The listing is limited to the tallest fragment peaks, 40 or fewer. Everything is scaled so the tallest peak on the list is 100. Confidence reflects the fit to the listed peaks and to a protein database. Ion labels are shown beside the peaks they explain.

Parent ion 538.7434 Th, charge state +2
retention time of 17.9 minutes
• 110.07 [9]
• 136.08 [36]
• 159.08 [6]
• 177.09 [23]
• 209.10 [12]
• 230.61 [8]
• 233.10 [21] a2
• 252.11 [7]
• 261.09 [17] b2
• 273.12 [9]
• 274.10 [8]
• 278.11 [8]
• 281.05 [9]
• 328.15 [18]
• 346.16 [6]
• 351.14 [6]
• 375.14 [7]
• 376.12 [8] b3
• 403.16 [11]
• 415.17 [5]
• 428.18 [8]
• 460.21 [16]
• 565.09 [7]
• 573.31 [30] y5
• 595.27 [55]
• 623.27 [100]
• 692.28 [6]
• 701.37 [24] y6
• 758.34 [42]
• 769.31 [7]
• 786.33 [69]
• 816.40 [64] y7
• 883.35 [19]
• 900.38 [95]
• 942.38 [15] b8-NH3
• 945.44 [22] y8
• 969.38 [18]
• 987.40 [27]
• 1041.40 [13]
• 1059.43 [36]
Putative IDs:
#1 MEDQGNQRV | 99%
PTMs: none; Elemental formula: C41H69N15O17S; Precursor mass error: +0.5 ppm; Explained intensity: 22%; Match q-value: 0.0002; Stretches of unproven order: G5-V9
Probable second peptide in the scan: HAHNYYNSA, 2+, precursor 538.73. Ions: y2 177.09, b2 209.10, b3 346.16, b4 460.21, b5 623.27, b6 786.33, b7 900.38

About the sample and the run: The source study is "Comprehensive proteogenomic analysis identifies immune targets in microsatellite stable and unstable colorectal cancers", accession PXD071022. The biological source of the sample is Homo sapiens. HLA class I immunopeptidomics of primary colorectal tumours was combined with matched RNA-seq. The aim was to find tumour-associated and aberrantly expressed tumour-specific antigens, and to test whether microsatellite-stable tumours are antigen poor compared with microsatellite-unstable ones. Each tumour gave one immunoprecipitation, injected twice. There was no protease digestion in this experiment. Note that the instrument was Orbitrap Ascend.